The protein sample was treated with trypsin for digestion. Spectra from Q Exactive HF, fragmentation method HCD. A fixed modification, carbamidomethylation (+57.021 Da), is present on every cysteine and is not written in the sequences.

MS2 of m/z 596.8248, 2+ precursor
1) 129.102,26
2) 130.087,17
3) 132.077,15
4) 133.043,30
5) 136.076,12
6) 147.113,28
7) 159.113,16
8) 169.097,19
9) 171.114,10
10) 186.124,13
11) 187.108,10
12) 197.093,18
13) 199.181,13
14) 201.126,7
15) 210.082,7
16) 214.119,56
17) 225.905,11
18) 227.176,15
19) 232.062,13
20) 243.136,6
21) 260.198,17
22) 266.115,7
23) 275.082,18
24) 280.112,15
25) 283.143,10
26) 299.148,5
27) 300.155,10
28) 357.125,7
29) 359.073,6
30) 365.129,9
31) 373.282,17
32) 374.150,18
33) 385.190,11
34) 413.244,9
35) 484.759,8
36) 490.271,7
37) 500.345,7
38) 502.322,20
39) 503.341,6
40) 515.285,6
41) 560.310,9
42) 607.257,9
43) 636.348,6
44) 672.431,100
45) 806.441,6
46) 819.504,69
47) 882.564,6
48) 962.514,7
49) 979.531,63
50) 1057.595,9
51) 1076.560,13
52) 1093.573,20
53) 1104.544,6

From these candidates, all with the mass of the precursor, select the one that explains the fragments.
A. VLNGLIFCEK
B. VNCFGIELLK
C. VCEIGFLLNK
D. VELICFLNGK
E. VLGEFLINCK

B (VNCFGIELLK).

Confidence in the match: almost certain
Assignments: {"129.102": "y1-H2O+", "130.087": "y1-NH3+", "133.043": "immonium C(cam)", "147.113": "y1+", "171.114": "internal GI", "186.124": "a2+", "197.093": "b2-NH3+", "199.181": "internal LL-CO", "214.119": "b2+", "227.176": "internal LL", "243.136": "internal IE", "260.198": "y2+", "275.082": "internal NC", "300.155": "internal GIE", "357.125": "b3-NH3+", "365.129": "internal CFG", "373.282": "y3+", "374.150": "b3+", "413.244": "internal GIEL", "490.271": "y8++", "502.322": "y4+", "672.431": "y6+", "819.504": "y7+", "979.531": "y8+", "1093.573": "y9+"}